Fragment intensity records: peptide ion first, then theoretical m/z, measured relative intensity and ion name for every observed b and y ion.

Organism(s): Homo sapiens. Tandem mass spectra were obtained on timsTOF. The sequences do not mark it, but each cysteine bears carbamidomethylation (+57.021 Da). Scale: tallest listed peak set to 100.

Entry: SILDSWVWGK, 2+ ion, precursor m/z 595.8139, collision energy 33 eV
390.214 88 y3
489.282 69 y4
516.266 90 b5
675.361 39 y5
762.393 100 y6
877.420 94 y7
990.504 80 y8

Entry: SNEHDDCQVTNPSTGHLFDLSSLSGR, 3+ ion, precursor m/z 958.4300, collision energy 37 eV
583.211 85 b5
698.238 35 b6
719.405 76 y7
742.789 62 b13^2
787.402 100 y15^2
834.432 8 y8
844.424 73 y16^2
946.895 56 b17^2
986.327 58 b8
1085.395 52 b9
1186.443 45 b10

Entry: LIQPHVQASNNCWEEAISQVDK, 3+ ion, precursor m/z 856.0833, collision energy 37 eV
361.208 53 y3
489.267 22 y4
576.299 98 y5
601.817 41 b11^2
681.833 93 b12^2
682.811 69 y11^2
688.414 56 b6
689.383 72 y6
760.420 50 y7
796.854 38 y13^2
816.473 29 b7
839.394 100 b14^2
840.370 56 y14^2
875.889 55 y15^2
887.510 33 b8
889.463 84 y8
939.434 95 b16^2
974.542 36 b9
989.452 56 y17^2
1018.505 24 y9
1088.585 24 b10
1170.537 39 y20^2
1202.628 78 b11
1204.584 37 y10
1210.569 15 b21^2

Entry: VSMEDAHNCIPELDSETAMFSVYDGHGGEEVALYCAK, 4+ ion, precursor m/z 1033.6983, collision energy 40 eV
541.244 46 y4
748.829 64 b13^2
806.343 100 b14^2
849.859 18 b15^2
914.380 56 b16^2
1044.387 21 b9
1066.974 47 y19^2
1157.471 45 b10

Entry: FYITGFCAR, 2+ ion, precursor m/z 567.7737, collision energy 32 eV
311.139 19 b2
406.187 25 y3
424.223 10 b3
525.271 11 b4
553.255 15 y4
582.292 13 b5
610.277 28 y5
711.324 100 y6
824.408 54 y7
987.472 15 y8

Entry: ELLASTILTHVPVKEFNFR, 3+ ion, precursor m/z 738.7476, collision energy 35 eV
356.218 25 b3
427.255 85 b4
470.256 100 y7^2
518.782 20 y8^2
687.370 56 y11^2
743.912 93 y12^2
800.454 60 y13^2
850.978 78 y14^2
894.494 77 y15^2
930.012 70 y16^2
986.554 47 y17^2
1036.557 25 y8

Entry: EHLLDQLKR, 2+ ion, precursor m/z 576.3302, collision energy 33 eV
267.109 51 b2
303.214 61 y2
380.193 76 b3
416.298 67 y3
493.277 31 b4
544.357 41 y4
608.304 34 b5
659.383 59 y5
772.468 68 y6
849.446 10 b7
885.552 100 y7
1022.611 37 y8

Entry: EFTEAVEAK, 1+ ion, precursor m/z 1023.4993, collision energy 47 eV
277.118 59 b2
347.193 80 y3
378.166 85 b3
446.261 80 y4
517.298 38 y5
578.246 73 b5
646.341 28 y6
677.314 26 b6
747.388 30 y7
806.357 16 b7
877.394 100 b8

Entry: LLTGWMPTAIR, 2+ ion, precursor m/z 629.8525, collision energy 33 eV
328.223 52 b3
557.341 100 y5
688.381 37 y6
799.417 34 b7
874.460 30 y7
931.482 36 y8
1032.530 17 y9
1145.614 39 y10

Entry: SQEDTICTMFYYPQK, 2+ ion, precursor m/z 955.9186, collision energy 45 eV
345.140 100 b3
372.224 69 y3
535.287 68 y4
561.215 56 b5
674.299 51 b6
698.351 92 y5
845.419 28 y6
935.378 27 b8
1213.486 86 b10